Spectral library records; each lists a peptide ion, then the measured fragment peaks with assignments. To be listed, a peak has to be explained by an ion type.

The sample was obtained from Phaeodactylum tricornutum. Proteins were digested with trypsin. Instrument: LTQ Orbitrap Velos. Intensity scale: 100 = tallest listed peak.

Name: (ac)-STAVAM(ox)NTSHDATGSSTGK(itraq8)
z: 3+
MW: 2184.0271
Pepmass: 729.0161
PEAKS
(173.0920 7) "int(TA)"
(213.0870 41) "b2-H2O"
(231.0970 15) "b2"
(274.1400 6) "a3"
(284.1240 53) "b3-H2O"
(302.1350 100) "b3"
(305.2120 7) "intact tag"
(401.2030 32) "b4"
(451.3140 12) "y1"
(472.2420 10) "b5"
(508.3370 52) "y2"
(609.3840 30) "y3"
(696.4160 23) "y4"
(783.4500 10) "y5"
(840.4720 20) "y6"
(857.4080 7) "y14^2"
(860.9240 16) "y15-CH4SO^2"
(883.9150 8) "y15-H2O^2"
(892.9200 30) "y15^2"
(910.4610 6) "y16-CH4SO^2"
(941.5180 11) "y7"
(942.4430 7) "y16^2"
(1012.5530 8) "y8"
(1127.5820 9) "y9"
//
P(correct): 99%

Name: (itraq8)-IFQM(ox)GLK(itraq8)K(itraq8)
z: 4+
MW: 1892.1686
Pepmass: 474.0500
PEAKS
(101.0710 9) "Q immonium"
(276.1350 13) "int(FQ)"
(305.2090 23) "intact tag"
(390.2980 6) "a1"
(418.2930 96) "b1"
(442.3100 69) "y2^2"
(451.3160 37) "y1"
(458.0470 26) "precursor-CH4SO^4"
(458.2980 30) "precursor-CH4SO^4 iso1"
(492.6320 7) "y7^3"
(498.8520 14) "y3^2"
(527.3620 100) "y4^2"
(565.3620 37) "b2"
(568.8800 18) "y5-CH4SO^2"
(600.8790 66) "y5^2"
(656.3960 22) "y6-NH3^2"
(664.9080 16) "y6^2"
(693.4190 23) "b3"
(897.4780 13) "b5"
//
P(correct): 99%

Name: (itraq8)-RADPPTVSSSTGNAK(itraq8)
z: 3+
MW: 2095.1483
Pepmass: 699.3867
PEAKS
(324.1900 79) "b3^2"
(372.7170 9) "b4^2"
(451.3140 23) "y1"
(471.7670 26) "b6^2"
(512.2950 10) "b7-H2O^2"
(521.3010 22) "b7^2"
(522.3500 16) "y2"
(555.8130 11) "b8-H2O^2"
(564.8170 25) "b8^2"
(599.3240 15) "b9-H2O^2"
(636.3920 11) "y3"
(642.8450 14) "b10-H2O^2"
(647.3740 100) "b3"
(725.3950 27) "y12^2"
(794.4650 18) "y5"
(881.4960 12) "y6"
(942.5250 11) "b6"
(968.5260 12) "y7"
(1055.5580 21) "y8"
(1449.7870 11) "y12"
//
P(correct): 99%

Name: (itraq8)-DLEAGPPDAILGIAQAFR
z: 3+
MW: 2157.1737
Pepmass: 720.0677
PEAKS
(175.1190 13) "y1"
(305.2100 6) "intact tag"
(310.1400 34) "int(PPD)"
(322.1880 7) "y2"
(367.1620 13) "int(GPPD)"
(381.1770 10) "int(PPDA)"
(393.2250 6) "y3"
(420.2370 11) "b1"
(521.2820 9) "y4"
(533.3210 8) "b2"
(592.3210 33) "y5"
(662.3640 28) "b3"
(705.4050 19) "y6"
(733.4000 30) "b4"
(762.4260 100) "y7"
(772.4130 12) "b5-H2O"
(790.4220 80) "b5"
(875.5100 51) "y8"
(988.5960 11) "y9"
(1099.5530 14) "b8"
(1170.5930 41) "b9"
(1271.7130 15) "y12"
(1283.6710 10) "b10"
//
P(correct): 99%